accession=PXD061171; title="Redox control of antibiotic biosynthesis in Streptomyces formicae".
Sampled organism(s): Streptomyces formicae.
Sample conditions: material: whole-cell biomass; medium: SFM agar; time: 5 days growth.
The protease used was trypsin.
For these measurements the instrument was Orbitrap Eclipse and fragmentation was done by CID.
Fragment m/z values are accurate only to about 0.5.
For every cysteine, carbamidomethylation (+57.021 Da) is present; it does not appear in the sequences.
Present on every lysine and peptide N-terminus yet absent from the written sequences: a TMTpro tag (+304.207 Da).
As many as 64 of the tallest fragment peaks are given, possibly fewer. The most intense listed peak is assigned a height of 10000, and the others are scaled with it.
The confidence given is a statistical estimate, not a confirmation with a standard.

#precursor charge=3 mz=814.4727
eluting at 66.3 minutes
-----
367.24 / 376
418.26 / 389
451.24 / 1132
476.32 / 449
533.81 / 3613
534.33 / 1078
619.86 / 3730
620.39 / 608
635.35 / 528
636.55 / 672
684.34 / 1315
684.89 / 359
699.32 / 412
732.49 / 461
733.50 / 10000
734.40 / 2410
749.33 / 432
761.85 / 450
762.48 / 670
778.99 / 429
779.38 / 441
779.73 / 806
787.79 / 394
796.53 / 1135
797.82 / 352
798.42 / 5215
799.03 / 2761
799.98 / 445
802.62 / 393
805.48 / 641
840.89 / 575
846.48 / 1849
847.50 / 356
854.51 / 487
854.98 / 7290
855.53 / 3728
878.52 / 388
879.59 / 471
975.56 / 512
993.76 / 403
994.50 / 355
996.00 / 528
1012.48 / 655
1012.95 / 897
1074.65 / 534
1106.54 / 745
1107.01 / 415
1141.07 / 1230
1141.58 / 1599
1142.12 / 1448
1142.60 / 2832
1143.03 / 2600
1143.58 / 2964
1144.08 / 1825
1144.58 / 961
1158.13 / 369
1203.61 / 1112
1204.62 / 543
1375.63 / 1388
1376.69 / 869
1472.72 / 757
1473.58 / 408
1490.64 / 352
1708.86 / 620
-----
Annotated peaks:
733.50  y4+
854.98  b10++
798.42  b9++
619.86  b6++
533.81  b4++
734.40  y4+ M+1
846.48  y5+
1375.63  y10+
684.34  b7++
451.24  y1+
1203.61  y8+
1012.95  y13++
1376.69  y10+ M+1
1472.72  y11-H2O+
1106.54  b5-NH3+
1708.86  b10+
1204.62  y8+ M+1
1074.65  y7+
996.00  b13++
975.56  y6+
476.32  b3++
1473.58  y11-H2O+ M+1
418.26  b1+
367.24  y4++
847.50  y5+ M+1
1490.64  y11+
First choice: ITKN[+0.9840]GDEVELPGQK
How sure: secure
Modifications: deamidation on N4
Chemical formula: C89[13C]21H184N20[15N]6O34
Calculated mass: 2440.3995 Da
Precursor mass error: -1.3 ppm
Matched intensity: 56%
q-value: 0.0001
Measured neutral mass: 2440.396 Da